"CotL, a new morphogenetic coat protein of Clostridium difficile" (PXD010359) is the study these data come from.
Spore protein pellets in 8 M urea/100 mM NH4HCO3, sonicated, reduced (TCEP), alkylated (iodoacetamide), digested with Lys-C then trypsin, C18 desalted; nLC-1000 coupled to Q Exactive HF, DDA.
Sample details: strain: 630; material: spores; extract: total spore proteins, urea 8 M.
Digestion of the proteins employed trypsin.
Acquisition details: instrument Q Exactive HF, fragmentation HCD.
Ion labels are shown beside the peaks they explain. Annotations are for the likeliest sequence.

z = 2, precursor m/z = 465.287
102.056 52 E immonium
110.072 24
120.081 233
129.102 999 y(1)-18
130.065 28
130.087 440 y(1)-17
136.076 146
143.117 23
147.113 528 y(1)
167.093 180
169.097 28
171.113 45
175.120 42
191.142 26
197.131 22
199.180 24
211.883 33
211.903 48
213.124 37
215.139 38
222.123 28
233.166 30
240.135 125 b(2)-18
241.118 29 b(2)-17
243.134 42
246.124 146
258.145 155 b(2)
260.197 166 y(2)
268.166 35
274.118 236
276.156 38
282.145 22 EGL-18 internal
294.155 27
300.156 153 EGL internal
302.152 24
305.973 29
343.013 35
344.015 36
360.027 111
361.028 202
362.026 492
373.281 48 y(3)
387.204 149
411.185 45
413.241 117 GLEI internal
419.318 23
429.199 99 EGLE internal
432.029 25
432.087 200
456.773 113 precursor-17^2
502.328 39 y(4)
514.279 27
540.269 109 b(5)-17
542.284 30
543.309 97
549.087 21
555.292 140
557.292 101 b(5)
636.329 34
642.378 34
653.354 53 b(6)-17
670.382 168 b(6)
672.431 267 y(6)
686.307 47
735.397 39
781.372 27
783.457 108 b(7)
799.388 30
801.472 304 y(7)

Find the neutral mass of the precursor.
928.559 Da = 2 × (m/z − 1.00728).

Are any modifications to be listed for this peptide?
No modification to report.

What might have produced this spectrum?
  KEGLEILK (confidence 0.99)

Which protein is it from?
Phospho-2-dehydro-3-deoxyheptonate aldolase (aroF, Q18BX3), residues 76 to 83.

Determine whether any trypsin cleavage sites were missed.
After K1; 1 in total.

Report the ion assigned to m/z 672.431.
The peak at m/z 672.431 is the ion y(6), which here means the last 6 residues (GLEILK), charge 1+.

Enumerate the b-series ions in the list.
b2, b5, b6 and b7.